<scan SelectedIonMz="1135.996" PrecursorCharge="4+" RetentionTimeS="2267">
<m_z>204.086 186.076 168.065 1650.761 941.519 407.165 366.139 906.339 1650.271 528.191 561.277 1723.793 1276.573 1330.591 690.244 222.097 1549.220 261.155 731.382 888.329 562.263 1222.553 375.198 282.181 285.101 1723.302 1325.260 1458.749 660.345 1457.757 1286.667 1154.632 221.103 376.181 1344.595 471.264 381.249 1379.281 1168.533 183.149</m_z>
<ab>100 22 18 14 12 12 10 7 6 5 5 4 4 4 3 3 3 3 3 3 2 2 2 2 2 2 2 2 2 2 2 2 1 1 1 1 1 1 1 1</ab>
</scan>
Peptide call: M[+15.9949]HYDQSQPPYYN[+1444.5339]VTAMNVPIAVWNGGK
Confidence in the match: probable
Theoretical neutral mass: 4539.9608 Da
Bond coverage: 10 of 26
Measured neutral mass: 4539.955 Da
Order not fixed by the main ion series: M1-H2, Y3-Q7, P8-V13, T14-M16, N17-V18, P19-I20, G25-K27
What each peak is: 168.07 -> HexNAc-2H2O, 186.08 -> HexNAc-H2O, 204.09 -> HexNAc, 221.10 -> b2-CH4SO, 261.16 -> y3, 282.18 -> int PIA, 285.10 -> b2, 366.14 -> HexHexNAc, 375.20 -> y4, 381.25 -> int VPIA, 471.26 -> y9^2+, 528.19 -> Hex2HexNAc, 561.28 -> y5, 660.35 -> y6, 731.38 -> y7, 888.33 -> b7-H2O, 906.34 -> b7, 941.52 -> y9, 1154.63 -> y11, 1457.76 -> y14, 1458.75 -> y14 M+1, 1650.27 -> Y1^2+, 1650.76 -> Y1^2+ M+1, 1723.30 -> Y1+Fuc^2+, 1723.79 -> Y1+Fuc^2+ M+1

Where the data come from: Cleavage enzyme: trypsin. Note that fragmentation was by HCD.